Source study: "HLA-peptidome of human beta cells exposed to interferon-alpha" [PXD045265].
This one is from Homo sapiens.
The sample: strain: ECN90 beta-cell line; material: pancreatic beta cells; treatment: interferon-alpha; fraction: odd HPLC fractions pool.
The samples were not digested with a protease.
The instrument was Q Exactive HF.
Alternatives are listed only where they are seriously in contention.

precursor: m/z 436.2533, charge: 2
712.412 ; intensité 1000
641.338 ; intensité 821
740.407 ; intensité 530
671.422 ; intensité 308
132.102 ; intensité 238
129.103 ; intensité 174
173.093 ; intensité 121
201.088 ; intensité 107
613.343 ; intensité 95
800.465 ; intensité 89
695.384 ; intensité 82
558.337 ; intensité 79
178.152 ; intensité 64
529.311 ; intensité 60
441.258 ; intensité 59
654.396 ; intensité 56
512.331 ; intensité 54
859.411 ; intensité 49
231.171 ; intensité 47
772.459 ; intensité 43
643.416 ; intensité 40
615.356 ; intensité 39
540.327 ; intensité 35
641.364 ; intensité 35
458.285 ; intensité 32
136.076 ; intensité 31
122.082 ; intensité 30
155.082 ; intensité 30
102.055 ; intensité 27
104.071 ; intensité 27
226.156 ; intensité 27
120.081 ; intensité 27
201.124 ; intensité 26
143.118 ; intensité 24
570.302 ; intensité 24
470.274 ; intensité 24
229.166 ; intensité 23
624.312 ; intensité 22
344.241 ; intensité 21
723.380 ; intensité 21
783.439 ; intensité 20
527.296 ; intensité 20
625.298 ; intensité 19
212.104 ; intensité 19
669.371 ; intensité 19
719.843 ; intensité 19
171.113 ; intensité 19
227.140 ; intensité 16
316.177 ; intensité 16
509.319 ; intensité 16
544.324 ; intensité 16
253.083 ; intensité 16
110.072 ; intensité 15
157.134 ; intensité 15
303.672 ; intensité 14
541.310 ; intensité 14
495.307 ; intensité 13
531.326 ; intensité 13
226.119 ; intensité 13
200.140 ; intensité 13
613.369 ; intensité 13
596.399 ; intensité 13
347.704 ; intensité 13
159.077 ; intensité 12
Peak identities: 132.102 y1 +L | 231.171 y2 +V | 558.337 y5 +RGN | 671.422 y6 +I | 800.465 y7 +E | 201.088 b2 +AE | 470.274 b4 +IR | 527.296 b5 +G | 641.338 b6 +N | 740.407 b7 +V | 541.310 y5-NH3 | 654.396 y6-NH3 | 783.439 y7-NH3 | 624.312 b6-NH3 | 723.380 b7-NH3 | 173.093 a2 | 613.343 a6 | 712.412 a7 | 441.258 internal-IRGN | 102.055 imm E
Ranked matches:
* AEIRGNVL (99%)
PTMs: none
Molecular formula: C37H66N12O12
Mass error: -0.3 ppm
Share of listed intensity explained: 74%
From protein: Pumilio homolog 1 (PUM1, Q14671)
Protein positions: 1063-1070
Species: Homo sapiens
Measured neutral mass: 870.492 Da
Stretches of unproven order: none